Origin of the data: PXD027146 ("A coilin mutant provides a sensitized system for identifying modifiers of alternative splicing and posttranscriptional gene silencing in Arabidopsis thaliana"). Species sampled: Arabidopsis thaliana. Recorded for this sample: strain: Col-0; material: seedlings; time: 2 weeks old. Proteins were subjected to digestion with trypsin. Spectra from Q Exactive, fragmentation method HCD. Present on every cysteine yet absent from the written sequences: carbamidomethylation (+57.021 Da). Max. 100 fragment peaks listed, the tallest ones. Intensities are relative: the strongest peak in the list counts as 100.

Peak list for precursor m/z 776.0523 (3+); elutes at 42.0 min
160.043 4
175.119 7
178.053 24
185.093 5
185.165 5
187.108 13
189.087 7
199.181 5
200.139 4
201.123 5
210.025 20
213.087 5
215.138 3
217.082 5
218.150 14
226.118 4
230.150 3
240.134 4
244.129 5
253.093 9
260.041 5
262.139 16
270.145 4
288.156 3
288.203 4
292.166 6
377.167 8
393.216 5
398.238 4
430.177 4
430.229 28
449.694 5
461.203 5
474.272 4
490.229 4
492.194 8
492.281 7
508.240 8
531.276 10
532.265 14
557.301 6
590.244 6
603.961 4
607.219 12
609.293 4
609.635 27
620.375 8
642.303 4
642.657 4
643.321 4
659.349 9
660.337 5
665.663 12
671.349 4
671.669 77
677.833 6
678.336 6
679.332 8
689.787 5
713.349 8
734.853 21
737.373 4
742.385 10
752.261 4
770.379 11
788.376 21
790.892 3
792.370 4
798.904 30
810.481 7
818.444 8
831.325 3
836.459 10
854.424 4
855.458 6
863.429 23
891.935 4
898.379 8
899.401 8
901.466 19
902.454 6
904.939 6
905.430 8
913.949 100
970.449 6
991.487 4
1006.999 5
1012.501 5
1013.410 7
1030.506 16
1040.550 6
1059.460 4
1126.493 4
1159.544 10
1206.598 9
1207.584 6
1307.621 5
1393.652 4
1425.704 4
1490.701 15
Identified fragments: y(2) +AK 218.150; y(4) +PD 430.229; y(5) +T 531.276; y(6) +Q 659.349; y(7) +E 788.376; y(8) +L 901.466; y(9) +E 1030.506; y(10) +E 1159.544; y(12) +SF 1393.652; y(13) +P 1490.701; y(17)²⁺ 991.487; b(2) +SE 217.082; b(4) +KY 508.240; b(5) +T 609.293; b(6) +K 737.373; b(7) +V 836.459; b(12) 1425.704; b(12)²⁺ 713.349; y(2)-H2O 200.139; y(2)-NH3 201.123; y(6)-NH3 642.303; y(9)-H2O 1012.501; b(4)-H2O 490.229; b(7)-H2O 818.444; a(2) 189.087; precursor-NH3³⁺ 770.379; internal-KYT 393.216; internal-PSFE 461.203; internal-YTKV 492.281; internal-PSFEE 590.244
Proposed sequence: SEKYTKVPSFEELEQTPDAK
Confidence: near certain, 99%
Modifications: none | Precursor neutral mass: 2325.135 Da | Residues the ladder does not order: S1-E2, S9-F10, P17-D18, A19-K20